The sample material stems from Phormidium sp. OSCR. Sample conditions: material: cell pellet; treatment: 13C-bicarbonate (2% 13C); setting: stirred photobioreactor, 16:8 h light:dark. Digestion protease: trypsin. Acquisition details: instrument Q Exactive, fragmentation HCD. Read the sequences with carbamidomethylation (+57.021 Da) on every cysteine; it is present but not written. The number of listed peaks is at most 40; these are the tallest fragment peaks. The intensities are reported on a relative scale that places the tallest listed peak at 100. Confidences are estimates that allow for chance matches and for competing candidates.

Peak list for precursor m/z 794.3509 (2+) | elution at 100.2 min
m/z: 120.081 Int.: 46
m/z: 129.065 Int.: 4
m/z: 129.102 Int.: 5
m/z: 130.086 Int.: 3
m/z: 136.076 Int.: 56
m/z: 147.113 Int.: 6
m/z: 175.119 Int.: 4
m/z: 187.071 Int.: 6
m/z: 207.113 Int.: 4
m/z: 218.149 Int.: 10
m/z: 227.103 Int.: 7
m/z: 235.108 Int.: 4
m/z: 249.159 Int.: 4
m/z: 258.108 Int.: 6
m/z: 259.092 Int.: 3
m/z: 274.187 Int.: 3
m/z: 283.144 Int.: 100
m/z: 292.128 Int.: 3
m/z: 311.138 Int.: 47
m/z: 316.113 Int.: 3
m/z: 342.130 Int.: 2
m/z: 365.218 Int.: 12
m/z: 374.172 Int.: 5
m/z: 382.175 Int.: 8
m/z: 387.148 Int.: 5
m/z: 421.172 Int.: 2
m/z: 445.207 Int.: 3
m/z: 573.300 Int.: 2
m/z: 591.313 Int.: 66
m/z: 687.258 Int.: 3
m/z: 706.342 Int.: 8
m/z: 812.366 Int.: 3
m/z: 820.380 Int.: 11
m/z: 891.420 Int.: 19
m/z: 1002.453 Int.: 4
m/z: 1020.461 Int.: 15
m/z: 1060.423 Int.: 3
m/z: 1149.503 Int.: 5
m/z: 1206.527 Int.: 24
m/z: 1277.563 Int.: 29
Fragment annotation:
ion	m/z
imm. F	120.081
internal-AG	129.065
y1-H2O	129.102
y1-NH3	130.086
imm. Y	136.076
y1	147.113
internal-GE	187.071
internal-YA-CO	207.113
y2	218.149
internal-PE	227.103
internal-YA	235.108
internal-AGE	258.108
internal-EE	259.092
a2	283.144
internal-YAG	292.128
b2	311.138
internal-GEE	316.113
internal-DPE	342.130
y3	365.218
internal-PEF	374.172
b3	382.175
internal-AGEE	387.148
internal-YAGE	421.172
internal-PEFA	445.207
y5-H2O	573.300
y5	591.313
y6	706.342
y7	820.380
y8	891.420
y9-H2O	1002.453
y9	1020.461
y10	1149.503
y11	1206.527
y12	1277.563
Peptide call: FYAGEEANDPEFAK, probability 0.99
Molecular formula: C72H98N16O25 | Calculated monoisotopic mass: 1586.6889 Da | Precursor error: -1.0 ppm | Intensity explained: 96% | Bonds covered: 11 of 13 | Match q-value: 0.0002